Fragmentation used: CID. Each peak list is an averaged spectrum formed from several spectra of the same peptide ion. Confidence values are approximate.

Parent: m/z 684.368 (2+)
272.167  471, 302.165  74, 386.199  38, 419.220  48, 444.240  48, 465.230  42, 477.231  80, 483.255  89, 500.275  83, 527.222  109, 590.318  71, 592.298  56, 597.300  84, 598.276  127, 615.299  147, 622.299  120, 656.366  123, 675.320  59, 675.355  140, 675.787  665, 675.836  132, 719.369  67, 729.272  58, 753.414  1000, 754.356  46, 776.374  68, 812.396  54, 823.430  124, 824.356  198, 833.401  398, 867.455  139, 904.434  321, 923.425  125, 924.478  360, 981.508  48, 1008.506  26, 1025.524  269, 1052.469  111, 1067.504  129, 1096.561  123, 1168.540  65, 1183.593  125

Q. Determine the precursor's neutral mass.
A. Neutral mass = 2 × (m/z − 1.00728) = 1366.721 Da.

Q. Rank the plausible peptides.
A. LASATGNPGVLDPR (firm)

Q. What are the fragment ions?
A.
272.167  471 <none>, 302.165  74 <none>, 386.199  38 <none>, 419.220  48 <none>, 444.240  48 <b5>, 465.230  42 <none>, 477.231  80 <none>, 483.255  89 <b6-H2O>, 500.275  83 <y4>, 527.222  109 <none>, 590.318  71 <none>, 592.298  56 <y12^2>, 597.300  84 <none>, 598.276  127 <b7-NH3>, 615.299  147 <b7>, 622.299  120 <none>, 656.366  123 <y6>, 675.320  59 <none>, 675.355  140 <parent-H2O^2>, 675.787  665 <none>, 675.836  132 <parent-NH3^2>, 719.369  67 <none>, 729.272  58 <none>, 753.414  1000 <y7>, 754.356  46 <none>, 776.374  68 <none>, 812.396  54 <none>, 823.430  124 <none>, 824.356  198 <none>, 833.401  398 <none>, 867.455  139 <y8>, 904.434  321 <none>, 923.425  125 <none>, 924.478  360 <y9>, 981.508  48 <none>, 1008.506  26 <y10-NH3>, 1025.524  269 <y10>, 1052.469  111 <none>, 1067.504  129 <none>, 1096.561  123 <b12>, 1168.540  65 <none>, 1183.593  125 <y12>

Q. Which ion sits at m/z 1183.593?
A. Peak m/z 1183.593 -> y12: the last 12 residues (SATGNPGVLDPR), charge 1+.